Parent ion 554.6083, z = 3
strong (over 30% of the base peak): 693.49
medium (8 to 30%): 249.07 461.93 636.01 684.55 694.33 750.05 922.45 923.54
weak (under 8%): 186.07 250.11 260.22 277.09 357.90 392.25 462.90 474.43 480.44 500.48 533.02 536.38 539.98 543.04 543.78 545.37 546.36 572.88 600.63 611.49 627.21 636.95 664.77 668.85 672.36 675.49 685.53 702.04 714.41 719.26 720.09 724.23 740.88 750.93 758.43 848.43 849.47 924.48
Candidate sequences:
1. YLN(deam)GERVDHDTTIK | 0.98
Modified residues: deamidation on N3 | Chemical formula: C71H112N20O26 | Calculated mass: 1660.8057 Da | Protein: Serine-protein kinase RsbW (rsbW, P17904) | Location: 142-155
Peak labels: a2 = 249.07, b2 = 277.09, y11(2+) = 636.01, y12-H2O(2+) = 684.55, y12(2+) = 693.49, y6 = 714.41, y13(2+) = 750.05

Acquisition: The sample was obtained from Bacillus subtilis subsp. subtilis str. 168. Recorded for this sample: strain: 168 trp+; material: cells (intracellular proteins); extract: Lys-C digest; method: LTQ Orbitrap Elite, CID. Which fragmentation method? CID. MS2 resolution: low (0.5 m/z tolerance).